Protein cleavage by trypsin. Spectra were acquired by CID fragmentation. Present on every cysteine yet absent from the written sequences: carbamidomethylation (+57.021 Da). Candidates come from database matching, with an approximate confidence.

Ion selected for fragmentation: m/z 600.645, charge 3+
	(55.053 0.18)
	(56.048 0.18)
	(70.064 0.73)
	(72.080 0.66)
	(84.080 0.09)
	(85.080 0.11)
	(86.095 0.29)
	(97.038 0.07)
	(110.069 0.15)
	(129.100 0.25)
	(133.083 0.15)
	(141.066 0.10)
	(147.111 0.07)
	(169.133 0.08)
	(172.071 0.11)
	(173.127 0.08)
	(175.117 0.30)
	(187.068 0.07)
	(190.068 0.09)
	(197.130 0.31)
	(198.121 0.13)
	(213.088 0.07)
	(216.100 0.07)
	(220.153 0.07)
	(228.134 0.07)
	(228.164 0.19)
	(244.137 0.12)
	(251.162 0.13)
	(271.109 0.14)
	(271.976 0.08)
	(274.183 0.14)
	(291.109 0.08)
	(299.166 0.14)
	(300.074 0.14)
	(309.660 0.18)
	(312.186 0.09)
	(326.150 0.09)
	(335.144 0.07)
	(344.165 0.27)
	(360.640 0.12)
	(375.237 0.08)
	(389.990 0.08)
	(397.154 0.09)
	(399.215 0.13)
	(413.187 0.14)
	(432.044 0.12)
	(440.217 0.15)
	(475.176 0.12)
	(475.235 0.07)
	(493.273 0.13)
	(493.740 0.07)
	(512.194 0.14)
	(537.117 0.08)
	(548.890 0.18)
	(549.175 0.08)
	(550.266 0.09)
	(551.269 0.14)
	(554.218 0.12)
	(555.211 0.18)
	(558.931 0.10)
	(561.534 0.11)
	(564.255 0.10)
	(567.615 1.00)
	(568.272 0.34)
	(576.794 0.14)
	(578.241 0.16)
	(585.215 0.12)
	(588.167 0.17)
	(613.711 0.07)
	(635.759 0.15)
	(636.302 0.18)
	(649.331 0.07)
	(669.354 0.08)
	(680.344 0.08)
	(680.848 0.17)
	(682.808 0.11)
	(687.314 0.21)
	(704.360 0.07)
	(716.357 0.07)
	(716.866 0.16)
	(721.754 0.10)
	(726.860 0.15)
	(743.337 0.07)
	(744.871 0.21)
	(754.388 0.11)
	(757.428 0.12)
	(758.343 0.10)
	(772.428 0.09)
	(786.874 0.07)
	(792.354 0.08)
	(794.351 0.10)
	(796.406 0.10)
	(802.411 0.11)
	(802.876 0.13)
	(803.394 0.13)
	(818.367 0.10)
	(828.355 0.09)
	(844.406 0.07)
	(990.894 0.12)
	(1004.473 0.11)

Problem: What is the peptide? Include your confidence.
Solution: VPDGASGLVVFAHGSGSSR, probability 99%

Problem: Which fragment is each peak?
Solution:
70.064 → immonium P
72.080 → immonium V
86.095 → immonium L/I
110.069 → immonium H
169.133 → a2
175.117 → y1
197.130 → b2
244.137 → y2-H2O
344.165 → y7^2
413.187 → int. FAHG
440.217 → b5
475.235 → y5-H2O
493.740 → y10-H2O^2
550.266 → y6
567.615 → y18^3
680.848 → y14^2
687.314 → y7
716.357 → y15^2
744.871 → y16^2
758.343 → y8
796.406 → b9
1004.473 → y10